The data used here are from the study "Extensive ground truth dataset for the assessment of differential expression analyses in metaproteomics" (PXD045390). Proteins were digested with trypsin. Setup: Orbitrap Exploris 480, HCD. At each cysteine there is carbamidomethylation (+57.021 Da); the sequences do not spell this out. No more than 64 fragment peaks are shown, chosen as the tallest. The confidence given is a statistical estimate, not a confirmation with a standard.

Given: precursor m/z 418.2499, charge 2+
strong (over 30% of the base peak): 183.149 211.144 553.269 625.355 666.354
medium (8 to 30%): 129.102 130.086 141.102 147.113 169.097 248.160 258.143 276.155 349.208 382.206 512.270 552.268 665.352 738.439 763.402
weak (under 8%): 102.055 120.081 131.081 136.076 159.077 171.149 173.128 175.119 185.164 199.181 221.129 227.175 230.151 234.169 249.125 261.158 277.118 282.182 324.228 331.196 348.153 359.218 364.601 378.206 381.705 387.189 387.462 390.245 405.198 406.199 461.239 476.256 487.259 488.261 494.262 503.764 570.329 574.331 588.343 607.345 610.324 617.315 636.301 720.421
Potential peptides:
  PILYTTK (confident, 99%)
Chemical formula: C40H66N8O11
Calculated monoisotopic mass: 834.4851 Da
Backbone bonds with an ion: 6 of 6
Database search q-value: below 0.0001
Fragment ions: y1-H2O 129.102, y1-NH3 130.086, imm Y 136.076, y1 147.113, a2 183.149, int IL-CO 199.181, b2 211.144, int IL 227.175, y2-H2O 230.151, y2 248.160, b3 324.228, y3-H2O 331.196, y3 349.208, y4-H2O 494.262, y4 512.270, b5-H2O 570.329, b5 588.343, y5-H2O 607.345, y5 625.355, y6 738.439
Likely co-fragmented peptide: APIFEEK (2+, m/z 417.22): b2 169.097, y2 276.155, b3 282.182, y3 405.198, y4 552.268, y5 665.352